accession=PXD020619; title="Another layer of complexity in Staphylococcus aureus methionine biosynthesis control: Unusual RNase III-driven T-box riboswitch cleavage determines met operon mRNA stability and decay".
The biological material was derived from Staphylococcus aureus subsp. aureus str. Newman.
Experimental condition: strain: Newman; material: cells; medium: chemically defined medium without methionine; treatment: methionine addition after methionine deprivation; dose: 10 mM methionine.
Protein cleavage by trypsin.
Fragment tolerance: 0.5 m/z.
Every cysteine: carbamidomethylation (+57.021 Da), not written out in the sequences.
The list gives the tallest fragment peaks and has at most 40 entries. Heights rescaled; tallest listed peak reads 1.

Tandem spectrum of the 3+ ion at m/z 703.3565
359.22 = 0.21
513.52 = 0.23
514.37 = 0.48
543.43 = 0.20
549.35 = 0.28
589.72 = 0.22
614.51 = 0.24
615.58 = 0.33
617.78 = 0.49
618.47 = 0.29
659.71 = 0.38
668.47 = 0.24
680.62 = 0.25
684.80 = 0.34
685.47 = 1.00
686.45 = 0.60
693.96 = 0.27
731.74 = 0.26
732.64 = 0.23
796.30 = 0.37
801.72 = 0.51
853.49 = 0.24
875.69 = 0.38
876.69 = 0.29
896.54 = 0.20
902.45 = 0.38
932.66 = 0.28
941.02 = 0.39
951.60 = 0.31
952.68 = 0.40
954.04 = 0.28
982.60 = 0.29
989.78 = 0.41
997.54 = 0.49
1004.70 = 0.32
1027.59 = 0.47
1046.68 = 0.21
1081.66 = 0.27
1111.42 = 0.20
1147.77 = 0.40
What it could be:
* NIDAVINIEVPEEELMNR(+10) (confidence 99%)
Formula: C83[13C]6H148N20[15N]4O32S
Species: Staphylococcus aureus
Observed mass: 2107.048 Da
Order taken from the database: D3-V5, I6-N7, L15-R18
Peak labels: 513.52: b5; 514.37: y8(2+); 543.43: y4; 589.72: b11(2+); 684.80: y11(2+); 801.72: y6; 853.49: b8; 896.54: b16-H2O(2+); 941.02: y16(2+); 982.60: b9; 997.54: y17(2+); 1027.59: y8; 1081.66: b10